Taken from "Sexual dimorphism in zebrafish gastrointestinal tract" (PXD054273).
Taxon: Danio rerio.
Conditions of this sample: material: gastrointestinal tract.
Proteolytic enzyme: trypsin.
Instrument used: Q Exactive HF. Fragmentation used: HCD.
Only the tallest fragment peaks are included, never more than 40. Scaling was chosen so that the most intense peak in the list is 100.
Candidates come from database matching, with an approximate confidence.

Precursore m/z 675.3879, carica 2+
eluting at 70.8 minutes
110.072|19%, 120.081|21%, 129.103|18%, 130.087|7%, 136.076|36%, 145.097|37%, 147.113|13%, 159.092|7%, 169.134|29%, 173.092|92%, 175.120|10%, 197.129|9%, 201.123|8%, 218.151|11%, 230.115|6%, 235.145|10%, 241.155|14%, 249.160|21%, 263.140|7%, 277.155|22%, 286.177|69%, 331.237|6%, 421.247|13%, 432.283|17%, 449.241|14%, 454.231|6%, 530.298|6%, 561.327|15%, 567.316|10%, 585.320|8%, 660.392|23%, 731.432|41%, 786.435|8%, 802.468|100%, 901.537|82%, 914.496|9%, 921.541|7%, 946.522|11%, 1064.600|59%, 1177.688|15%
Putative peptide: TALYVAAVETLAK (99%)
Elemental formula: C62H104N14O19 | Intensity explained: 81% | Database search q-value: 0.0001 | Source protein: Acyl-CoA dehydrogenase family member 11 (acad11, Q7ZVN9) | Taxon: Danio rerio
Explained peaks:
147.113,y1
218.151,y2
331.237,y3
432.283,y4
561.327,y5
660.392,y6
731.432,y7
802.468,y8
901.537,y9
1064.600,y10
1177.688,y11
173.092,b2
286.177,b3
449.241,b4
129.103,y1-H2O
130.087,y1-NH3
201.123,y2-NH3
530.298,b5-H2O
145.097,a2
421.247,a4
235.145,int. YV-CO
249.160,int. LY-CO
263.140,int. YV
277.155,int. LY
136.076,imm(Y)